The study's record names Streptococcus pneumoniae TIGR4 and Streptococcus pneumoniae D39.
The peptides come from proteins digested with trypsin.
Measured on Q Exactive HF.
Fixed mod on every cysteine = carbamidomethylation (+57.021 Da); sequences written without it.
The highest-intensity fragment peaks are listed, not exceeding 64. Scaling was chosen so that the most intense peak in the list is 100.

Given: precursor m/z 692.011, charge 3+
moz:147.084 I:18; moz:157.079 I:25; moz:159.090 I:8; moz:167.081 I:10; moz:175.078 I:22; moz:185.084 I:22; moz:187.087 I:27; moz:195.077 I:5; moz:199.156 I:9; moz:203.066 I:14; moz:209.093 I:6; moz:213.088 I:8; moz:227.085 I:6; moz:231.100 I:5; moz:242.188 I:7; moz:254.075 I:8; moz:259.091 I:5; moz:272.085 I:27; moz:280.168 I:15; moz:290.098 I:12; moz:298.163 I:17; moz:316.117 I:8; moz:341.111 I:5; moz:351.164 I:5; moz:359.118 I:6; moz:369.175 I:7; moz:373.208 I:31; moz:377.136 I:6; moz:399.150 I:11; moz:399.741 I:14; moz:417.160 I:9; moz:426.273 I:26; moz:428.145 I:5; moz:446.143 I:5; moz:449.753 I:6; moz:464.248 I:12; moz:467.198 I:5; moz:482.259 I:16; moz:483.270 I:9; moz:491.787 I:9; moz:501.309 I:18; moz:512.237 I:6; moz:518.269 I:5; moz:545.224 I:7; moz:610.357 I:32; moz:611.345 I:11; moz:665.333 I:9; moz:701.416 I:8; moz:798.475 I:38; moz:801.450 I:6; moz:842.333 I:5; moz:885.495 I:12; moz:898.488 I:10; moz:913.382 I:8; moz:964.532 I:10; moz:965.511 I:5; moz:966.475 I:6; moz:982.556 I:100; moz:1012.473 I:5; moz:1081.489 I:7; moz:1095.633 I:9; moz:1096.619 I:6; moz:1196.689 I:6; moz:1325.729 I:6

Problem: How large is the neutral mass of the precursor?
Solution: Multiplying (m/z − 1.00728) by 3 gives a neutral mass of 2073.011 Da.

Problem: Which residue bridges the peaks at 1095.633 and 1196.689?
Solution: Gap 101.056: threonine (T), residue mass 101.048.

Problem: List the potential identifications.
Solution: SSDSSVGEETLPSPSLKPEK (prob. 99%)

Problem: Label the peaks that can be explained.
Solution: 373.208 (y3) | 501.309 (y4) | 701.416 (y6) | 798.475 (y7) | 399.741 (y7++) | 885.495 (y8) | 982.556 (y9) | 491.787 (y9++) | 1095.633 (y10) | 1196.689 (y11) | 1325.729 (y12) | 290.098 (b3) | 377.136 (b4) | 964.532 (y9-H2O) | 965.511 (y9-NH3) | 483.270 (y9-NH3++) | 272.085 (b3-H2O) | 359.118 (b4-H2O) | 446.143 (b5-H2O) | 545.224 (b6-H2O) | 203.066 (internal SD) | 213.088 (internal ET-H2O) | 231.100 (internal ET) | 242.188 (internal LK) | 259.091 (internal EE) | 316.117 (internal GEE) | 369.175 (internal PSPS) | 417.160 (internal GEET) | 426.273 (internal PSLK) | 482.259 (internal PSPSL) | 610.357 (internal PSPSLK)

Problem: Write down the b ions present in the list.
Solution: b3 and b4.